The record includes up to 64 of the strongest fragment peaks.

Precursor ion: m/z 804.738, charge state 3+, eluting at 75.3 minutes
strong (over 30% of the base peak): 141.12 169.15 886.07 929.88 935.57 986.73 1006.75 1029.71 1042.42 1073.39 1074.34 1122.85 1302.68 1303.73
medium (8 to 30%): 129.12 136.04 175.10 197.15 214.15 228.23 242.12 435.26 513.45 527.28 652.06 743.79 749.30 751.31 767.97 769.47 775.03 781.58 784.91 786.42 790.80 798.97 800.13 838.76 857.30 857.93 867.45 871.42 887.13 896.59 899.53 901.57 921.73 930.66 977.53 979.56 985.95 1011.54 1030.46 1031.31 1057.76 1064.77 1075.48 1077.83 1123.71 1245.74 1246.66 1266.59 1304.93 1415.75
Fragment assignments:
| m/z | ion |
|---|---|
| 141.12 | a2 |
| 169.15 | b2 |
| 175.10 | y1 |
| 435.26 | y11 3+ |
| 652.06 | y11 2+ |
| 743.79 | y13 2+ |
| 749.30 | y6 |
| 857.30 | y15 2+ |
| 886.07 | y16 2+ |
| 896.59 | y7 |
| 929.88 | y17 2+ |
| 979.56 | b11-H2O |
| 985.95 | y18 2+ |
| 1011.54 | y8 |
| 1029.71 | y19 2+ |
| 1073.39 | y20 2+ |
| 1122.85 | y21 2+ |
| 1245.74 | y10 |
| 1246.66 | y10 isotope |
| 1302.68 | y11 |
| 1303.73 | y11 isotope |
| 1415.75 | y12 |
Call: APVSSLSGVQALGPHDFTLC[+57.0215]AER [very high, 99%]
Calculated mass: 2411.1903 Da
Intensity explained: 44%
Protein match: Uncharacterized protein (TGME49_256840, S8F3I2)
Residues: 698-720
Order not shown by the fragments: A1-P2, V9-Q10, P14-H15, T18-E22

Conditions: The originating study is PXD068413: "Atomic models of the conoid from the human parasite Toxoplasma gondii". This one is from Toxoplasma gondii. Digestion enzyme: trypsin. Instrument used: Orbitrap Eclipse. Low-resolution MS/MS; allow 0.5 m/z on fragment masses.